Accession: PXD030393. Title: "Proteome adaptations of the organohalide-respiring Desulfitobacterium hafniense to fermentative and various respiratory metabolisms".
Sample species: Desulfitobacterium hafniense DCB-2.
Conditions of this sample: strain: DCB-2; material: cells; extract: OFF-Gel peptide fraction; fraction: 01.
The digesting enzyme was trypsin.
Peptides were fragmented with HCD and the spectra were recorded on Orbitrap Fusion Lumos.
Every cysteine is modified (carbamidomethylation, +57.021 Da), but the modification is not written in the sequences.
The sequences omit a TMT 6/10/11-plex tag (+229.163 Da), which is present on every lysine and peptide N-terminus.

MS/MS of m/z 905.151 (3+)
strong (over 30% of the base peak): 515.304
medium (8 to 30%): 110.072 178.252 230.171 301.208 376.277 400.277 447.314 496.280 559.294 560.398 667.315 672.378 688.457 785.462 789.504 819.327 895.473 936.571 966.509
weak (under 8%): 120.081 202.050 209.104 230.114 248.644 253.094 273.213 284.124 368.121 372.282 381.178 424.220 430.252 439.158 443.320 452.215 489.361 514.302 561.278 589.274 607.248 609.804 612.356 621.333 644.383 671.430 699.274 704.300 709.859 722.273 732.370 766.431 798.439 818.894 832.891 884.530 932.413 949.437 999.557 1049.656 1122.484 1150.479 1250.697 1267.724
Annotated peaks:
| m/z | ion |
|---|---|
| 376.277 | y1 +K |
| 447.314 | y2 +A |
| 560.398 | y3 +L |
| 688.457 | y4 +Q |
| 789.504 | y5 +T |
| 936.571 | y6 +F |
| 1049.656 | y7 +I |
| 1267.724 | y8 +W(+31.99) |
| 301.208 | b1 +A |
| 400.277 | b2 +V |
| 515.304 | b3 +D |
| 612.356 | b4 +P |
| 766.431 | b6 +PG |
| 895.473 | b7 +E |
| 966.509 | b8 +A |
| 609.804 | b10++ +HD |
| 667.315 | b11++ +D |
| 832.891 | b13++ +LW(+31.99) |
| 671.430 | y4-NH3 |
| 1250.697 | y8-NH3 |
| 273.213 | a1 |
| 372.282 | a2 |
| 209.104 | int. AH |
| 230.114 | int. TQ |
| 253.094 | int. HD |
| 284.124 | int. PGE |
| 368.121 | int. HDD |
| 381.178 | int. PPGE |
| 439.158 | int. AHDD |
| 452.215 | int. PPGEA |
| 589.274 | int. PPGEAH |
| 607.248 | int. PGEAHD |
| 110.072 | immonium H |
| 120.081 | immonium F |
| 230.171 | intact tag |
Leading candidate: AVDPPGEAHDDLW(+31.99)IFTQLAK (prob. 90%)
Modified residues: dioxidation on W13; Theoretical neutral mass: 2712.4165 Da; Bond coverage: 17 of 19; Residues the ladder does not order: P5-G6, H9-D10